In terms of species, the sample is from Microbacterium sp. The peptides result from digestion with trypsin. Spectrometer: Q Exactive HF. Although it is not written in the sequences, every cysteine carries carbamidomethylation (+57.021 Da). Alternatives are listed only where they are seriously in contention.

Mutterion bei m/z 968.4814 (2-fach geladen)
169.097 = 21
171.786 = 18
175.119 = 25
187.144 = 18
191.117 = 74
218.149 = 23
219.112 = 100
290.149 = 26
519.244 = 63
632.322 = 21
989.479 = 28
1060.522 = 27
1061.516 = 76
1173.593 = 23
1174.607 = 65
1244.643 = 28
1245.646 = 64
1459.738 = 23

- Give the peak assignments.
  * 219.112 = b2
* 191.117 = a2
* 519.244 = y5
* 989.479 = y9
* 1244.643 = y12
* 1060.522 = y10
* 290.149 = b3
* 1173.593 = y11
* 218.149 = y2
* 632.322 = y6

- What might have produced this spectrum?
  AFATSDVALAEEVIADDAK
Probability correct: 0.99